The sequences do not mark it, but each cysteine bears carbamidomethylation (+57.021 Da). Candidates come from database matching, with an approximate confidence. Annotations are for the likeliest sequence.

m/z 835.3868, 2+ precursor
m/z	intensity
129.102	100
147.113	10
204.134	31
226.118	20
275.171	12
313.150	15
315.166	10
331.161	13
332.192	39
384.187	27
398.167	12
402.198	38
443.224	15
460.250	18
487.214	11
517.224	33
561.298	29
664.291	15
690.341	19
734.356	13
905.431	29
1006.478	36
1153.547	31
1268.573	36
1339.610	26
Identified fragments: y1 (147.113) | y2 (204.134) | y3 (275.171) | y4 (332.192) | y5 (460.250) | y6 (561.298) | y7 (690.341) | y9 (905.431) | y10 (1006.478) | y11 (1153.547) | y12 (1268.573) | y13 (1339.610) | y14++ (734.356) | b3 (331.161) | b4 (402.198) | b5 (517.224) | b6 (664.291) | y1-H2O (129.102) | y4-NH3 (315.166) | y5-NH3 (443.224) | b3-H2O (313.150) | b4-H2O (384.187) | internal QETQ (487.214)
Peptide: SDKAN(+0.98)FTSQETQGAGK [very high]
Modifications: deamidation on N5
Calculated mass: 1668.7591 Da
Mass error: -0.0 ppm
Share of listed intensity explained: 95%
Source protein: Breast carcinoma-amplified sequence 1 (BCAS1, O75363)
Protein positions: 323-338
Protein's organism: Homo sapiens
Measured neutral mass: 1668.759 Da
Order taken from the database: S1-D2, S8-Q9

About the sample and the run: Organism of origin: Homo sapiens. The sample: clinical group: histologically normal; time: adult; material: spinal cord; extract: basic reversed-phase peptide fractionation; method: basic reversed-phase fractionation, LTQ Orbitrap Elite; fraction: 12. The protease used was trypsin. The spectra were recorded with HCD fragmentation.